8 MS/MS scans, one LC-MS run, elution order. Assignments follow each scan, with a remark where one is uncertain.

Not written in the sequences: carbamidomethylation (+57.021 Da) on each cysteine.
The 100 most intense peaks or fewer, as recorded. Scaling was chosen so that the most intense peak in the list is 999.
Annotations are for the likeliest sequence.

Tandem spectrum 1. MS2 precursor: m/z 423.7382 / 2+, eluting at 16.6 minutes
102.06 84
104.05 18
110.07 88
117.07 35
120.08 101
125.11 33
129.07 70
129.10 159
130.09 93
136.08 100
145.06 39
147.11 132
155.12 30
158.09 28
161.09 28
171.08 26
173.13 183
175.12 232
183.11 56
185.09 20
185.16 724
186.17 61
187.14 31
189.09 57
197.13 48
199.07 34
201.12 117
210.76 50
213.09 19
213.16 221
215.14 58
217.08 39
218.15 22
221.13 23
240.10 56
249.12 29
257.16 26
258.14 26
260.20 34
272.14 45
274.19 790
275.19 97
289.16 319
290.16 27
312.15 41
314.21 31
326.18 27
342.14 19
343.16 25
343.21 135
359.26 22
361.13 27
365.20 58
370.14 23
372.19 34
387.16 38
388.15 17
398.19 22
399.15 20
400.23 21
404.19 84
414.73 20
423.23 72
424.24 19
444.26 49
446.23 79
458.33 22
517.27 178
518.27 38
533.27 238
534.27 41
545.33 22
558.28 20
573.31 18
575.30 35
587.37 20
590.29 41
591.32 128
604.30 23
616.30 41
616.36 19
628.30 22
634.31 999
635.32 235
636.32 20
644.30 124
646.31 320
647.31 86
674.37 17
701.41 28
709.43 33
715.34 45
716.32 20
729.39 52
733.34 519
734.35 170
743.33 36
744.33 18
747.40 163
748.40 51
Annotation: none made
Likeliest peptide: unidentified

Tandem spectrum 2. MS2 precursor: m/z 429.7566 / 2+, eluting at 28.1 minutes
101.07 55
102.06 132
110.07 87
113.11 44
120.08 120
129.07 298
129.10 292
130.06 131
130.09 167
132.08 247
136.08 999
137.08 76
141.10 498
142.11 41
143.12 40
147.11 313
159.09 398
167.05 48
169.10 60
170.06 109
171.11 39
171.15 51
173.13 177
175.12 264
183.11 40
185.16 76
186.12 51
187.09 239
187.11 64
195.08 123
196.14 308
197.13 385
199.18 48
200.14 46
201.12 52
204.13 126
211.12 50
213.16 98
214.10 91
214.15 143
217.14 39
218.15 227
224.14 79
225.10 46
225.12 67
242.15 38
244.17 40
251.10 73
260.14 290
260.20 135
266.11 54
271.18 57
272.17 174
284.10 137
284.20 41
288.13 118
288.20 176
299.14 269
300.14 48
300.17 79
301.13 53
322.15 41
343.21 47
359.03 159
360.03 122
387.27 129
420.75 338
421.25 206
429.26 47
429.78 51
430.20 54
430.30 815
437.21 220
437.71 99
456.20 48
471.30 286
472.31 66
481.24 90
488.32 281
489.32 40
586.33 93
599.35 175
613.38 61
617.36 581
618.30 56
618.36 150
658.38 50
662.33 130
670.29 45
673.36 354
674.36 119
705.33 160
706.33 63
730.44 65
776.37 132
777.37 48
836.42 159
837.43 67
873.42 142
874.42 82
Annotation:
101.07,a1
102.06,immonium E
175.12,y1
214.15,a2
224.14,b2-H2O
225.12,b2-NH3
242.15,b2
271.18,y2-NH3
288.20,y2
387.27,y3
420.75,parent-H2O(2+)
421.25,parent-H2O(2+) 13C
488.32,y4
489.32,y4 13C
599.35,y5-H2O
617.36,y5
618.36,y5 13C
730.44,y6
Likeliest peptide: QIETVLR (fairly confident)
Theoretical neutral mass: 857.4971 Da
Further peaks fit a co-eluting peptide: TWYYSDARPK, 3+, precursor 429.55. Ions: y1 147.11, y2 244.17, b2 288.13, y4 471.30, y5 586.33, y6 673.36, y7 836.42

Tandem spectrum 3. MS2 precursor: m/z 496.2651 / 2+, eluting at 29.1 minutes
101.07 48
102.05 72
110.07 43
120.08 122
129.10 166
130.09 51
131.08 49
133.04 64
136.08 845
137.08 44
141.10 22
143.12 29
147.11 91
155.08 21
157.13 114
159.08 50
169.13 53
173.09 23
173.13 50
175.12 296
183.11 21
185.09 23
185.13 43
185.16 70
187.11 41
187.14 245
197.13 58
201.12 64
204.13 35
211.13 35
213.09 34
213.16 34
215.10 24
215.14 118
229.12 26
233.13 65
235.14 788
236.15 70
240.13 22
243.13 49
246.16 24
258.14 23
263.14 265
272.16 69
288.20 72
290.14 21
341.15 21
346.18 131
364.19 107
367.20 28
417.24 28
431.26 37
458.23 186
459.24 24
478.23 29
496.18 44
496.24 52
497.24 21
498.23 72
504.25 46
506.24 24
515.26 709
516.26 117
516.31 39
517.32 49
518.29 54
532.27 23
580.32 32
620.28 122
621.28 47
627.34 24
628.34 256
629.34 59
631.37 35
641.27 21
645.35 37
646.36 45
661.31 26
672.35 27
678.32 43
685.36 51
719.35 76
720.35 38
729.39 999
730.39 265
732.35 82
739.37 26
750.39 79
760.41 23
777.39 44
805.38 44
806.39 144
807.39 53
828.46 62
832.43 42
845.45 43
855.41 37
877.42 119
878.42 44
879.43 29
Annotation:
101.07,immonium Q
136.08,immonium Y
137.08,immonium Y 13C
175.12,y1
235.14,a2
236.15,a2 13C
263.14,b2
288.20,y2
729.39,y6
730.39,y6 13C
828.46,y7
Likeliest peptide: YVDPTQIR (leaning)

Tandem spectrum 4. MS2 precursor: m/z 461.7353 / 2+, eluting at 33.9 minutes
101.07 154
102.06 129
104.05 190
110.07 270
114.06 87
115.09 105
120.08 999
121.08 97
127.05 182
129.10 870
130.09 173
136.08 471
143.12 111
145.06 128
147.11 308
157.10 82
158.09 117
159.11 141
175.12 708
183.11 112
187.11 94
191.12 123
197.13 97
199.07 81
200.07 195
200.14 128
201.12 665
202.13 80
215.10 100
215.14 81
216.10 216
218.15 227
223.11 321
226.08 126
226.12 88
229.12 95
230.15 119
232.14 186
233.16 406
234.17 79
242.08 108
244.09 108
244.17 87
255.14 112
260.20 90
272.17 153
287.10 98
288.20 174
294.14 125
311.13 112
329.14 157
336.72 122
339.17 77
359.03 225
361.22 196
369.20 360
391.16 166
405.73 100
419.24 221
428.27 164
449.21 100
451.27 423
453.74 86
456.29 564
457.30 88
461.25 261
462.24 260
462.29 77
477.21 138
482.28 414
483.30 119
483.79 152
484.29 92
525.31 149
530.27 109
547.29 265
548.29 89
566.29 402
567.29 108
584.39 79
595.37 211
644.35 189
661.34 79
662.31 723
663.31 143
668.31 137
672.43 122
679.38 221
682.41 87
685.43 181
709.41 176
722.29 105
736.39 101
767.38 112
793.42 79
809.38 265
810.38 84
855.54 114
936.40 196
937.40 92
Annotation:
102.06,a1
136.08,immonium Y
158.09,y1-NH3
175.12,y1
216.10,a2
226.08,b2-H2O
244.09,b2
288.20,y2
339.17,b3-H2O
451.27,y3
566.29,y4
567.29,y4 13C
679.38,y5
793.42,y6
Likeliest peptide: ENLDYLR (fairly confident)
Theoretical neutral mass: 921.4556 Da
Protein: trans-L-3-hydroxyproline dehydratase (LOC116300698, A0A6P8IFF2)

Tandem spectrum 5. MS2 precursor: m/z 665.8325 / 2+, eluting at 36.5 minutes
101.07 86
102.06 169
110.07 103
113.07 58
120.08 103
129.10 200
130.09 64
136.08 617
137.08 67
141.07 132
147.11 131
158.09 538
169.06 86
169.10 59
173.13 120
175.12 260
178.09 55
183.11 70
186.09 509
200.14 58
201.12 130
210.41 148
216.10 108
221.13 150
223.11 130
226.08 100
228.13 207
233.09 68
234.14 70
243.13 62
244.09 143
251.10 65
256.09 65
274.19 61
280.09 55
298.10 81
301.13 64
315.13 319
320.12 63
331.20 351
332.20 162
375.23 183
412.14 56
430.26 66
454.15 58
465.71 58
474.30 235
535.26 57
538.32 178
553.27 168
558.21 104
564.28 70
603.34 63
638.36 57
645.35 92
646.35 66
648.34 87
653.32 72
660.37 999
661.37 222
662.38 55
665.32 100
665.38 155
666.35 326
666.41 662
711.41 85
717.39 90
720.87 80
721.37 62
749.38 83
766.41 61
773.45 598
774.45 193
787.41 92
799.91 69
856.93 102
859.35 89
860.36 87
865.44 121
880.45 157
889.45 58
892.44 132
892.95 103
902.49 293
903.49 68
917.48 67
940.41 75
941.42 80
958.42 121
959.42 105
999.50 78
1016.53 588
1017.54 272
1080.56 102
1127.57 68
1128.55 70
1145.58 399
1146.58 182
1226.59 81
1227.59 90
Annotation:
101.07,immonium Q
129.10,y1-H2O
130.09,y1-NH3
136.08,immonium Y
137.08,immonium Y 13C
147.11,y1
223.11,a2
233.09,b2-H2O
251.10,b2
320.12,b3-H2O
653.32,y5
749.38,y6-NH3
766.41,y6
880.45,y7
1080.56,y9
Likeliest peptide: YSSLNLNQTYK (leaning)

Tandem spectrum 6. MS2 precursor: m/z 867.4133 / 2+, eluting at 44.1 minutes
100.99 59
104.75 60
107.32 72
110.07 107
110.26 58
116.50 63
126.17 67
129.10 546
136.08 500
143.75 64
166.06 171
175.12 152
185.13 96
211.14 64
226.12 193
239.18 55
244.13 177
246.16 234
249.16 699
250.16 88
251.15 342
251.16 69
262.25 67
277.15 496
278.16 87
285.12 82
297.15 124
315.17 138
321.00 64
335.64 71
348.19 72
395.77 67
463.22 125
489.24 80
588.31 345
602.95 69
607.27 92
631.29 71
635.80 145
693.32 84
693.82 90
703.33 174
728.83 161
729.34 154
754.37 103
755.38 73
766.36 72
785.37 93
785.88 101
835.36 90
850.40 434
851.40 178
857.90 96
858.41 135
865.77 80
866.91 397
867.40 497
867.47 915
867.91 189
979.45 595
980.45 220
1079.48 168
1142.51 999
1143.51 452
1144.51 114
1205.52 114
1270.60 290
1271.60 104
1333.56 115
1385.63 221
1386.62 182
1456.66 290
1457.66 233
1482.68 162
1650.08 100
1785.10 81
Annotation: none made
Likeliest peptide: unidentified

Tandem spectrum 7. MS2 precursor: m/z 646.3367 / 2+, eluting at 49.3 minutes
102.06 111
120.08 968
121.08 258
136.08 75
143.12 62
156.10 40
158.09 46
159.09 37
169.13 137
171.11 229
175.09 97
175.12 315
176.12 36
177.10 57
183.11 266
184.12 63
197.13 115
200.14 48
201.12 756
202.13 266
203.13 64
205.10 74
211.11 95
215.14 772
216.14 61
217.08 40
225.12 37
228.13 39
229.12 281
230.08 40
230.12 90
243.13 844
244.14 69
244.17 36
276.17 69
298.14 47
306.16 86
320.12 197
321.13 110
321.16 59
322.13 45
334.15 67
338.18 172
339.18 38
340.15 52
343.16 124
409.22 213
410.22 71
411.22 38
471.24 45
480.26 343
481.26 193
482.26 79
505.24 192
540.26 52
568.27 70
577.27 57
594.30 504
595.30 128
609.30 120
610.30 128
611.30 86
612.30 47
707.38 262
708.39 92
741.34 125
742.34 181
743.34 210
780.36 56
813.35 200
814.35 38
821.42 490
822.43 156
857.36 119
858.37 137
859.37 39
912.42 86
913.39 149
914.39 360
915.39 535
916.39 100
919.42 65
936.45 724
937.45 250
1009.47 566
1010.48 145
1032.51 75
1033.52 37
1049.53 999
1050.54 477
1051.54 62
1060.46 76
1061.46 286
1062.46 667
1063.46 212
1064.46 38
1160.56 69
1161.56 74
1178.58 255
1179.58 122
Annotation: none made
Likeliest peptide: not identified

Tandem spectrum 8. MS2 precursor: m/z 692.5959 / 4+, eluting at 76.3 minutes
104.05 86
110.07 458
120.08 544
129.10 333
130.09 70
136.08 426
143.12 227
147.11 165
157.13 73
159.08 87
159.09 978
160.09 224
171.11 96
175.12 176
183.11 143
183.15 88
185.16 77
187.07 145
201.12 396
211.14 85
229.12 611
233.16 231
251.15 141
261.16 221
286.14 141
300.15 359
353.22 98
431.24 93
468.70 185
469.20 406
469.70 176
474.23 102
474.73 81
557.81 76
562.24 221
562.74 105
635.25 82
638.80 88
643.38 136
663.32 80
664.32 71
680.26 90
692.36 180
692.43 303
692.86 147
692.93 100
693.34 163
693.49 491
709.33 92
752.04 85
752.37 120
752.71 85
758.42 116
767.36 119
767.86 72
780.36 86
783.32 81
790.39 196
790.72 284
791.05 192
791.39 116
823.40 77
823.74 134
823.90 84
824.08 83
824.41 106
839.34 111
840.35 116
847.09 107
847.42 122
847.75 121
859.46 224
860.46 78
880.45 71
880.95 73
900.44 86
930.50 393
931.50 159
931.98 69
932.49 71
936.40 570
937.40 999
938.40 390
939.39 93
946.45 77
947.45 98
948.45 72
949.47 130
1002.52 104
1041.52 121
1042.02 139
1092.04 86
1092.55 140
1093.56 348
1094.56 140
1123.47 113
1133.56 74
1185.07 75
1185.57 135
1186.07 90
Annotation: none made
Likeliest peptide: none found

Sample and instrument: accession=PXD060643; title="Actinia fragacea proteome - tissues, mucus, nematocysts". This one is from Actinia fragacea. Sample details: material: nematocysts; extract: SDT buffer protein extract, trypsin digest. For digestion, trypsin was used. Instrument = Q Exactive HF.